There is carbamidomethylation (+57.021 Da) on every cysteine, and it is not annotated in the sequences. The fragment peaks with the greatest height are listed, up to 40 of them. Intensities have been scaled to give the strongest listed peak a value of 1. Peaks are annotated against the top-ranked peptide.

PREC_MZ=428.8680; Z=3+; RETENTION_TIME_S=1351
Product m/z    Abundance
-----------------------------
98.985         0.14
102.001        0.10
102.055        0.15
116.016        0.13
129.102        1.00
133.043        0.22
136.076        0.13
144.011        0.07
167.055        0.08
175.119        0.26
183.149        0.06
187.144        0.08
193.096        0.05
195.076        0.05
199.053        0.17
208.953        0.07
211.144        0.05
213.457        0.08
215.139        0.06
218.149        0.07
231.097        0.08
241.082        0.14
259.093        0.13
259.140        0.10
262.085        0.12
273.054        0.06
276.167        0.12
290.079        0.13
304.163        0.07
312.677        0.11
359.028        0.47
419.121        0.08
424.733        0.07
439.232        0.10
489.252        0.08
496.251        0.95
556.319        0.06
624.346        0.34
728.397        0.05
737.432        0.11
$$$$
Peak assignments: 102.055: immonium E, 133.043: a1, 136.076: immonium Y, 175.119: y1, 231.097: int(EE-CO), 241.082: int(EE-H2O), 259.093: int(EE), 259.140: y2-NH3, 262.085: a2, 276.167: y2, 290.079: b2, 304.163: y5-NH3²⁺, 312.677: y5²⁺, 419.121: b3, 424.733: y7-H2O²⁺, 439.232: y3, 489.252: y8-H2O²⁺, 496.251: y4, 624.346: y5, 737.432: y6
First choice: CEEEIKGYTR
Probability correct: 0.99
Elemental formula: C53H85N15O20S
Precursor mass error: +0.4 ppm
Cleavages seen: 8 of 9
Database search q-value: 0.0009
Protein match: Tropomyosin (DPMN_114642, A0A9D4QRY0)
Organism: Dreissena polymorpha
Peptide ends: one end was not made by the enzyme
Stretches of unproven order: C1-E2

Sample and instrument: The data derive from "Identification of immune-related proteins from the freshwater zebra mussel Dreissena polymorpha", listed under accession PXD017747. The sample is from Dreissena polymorpha. The peptides come from proteins digested with trypsin. Measured on Q Exactive HF.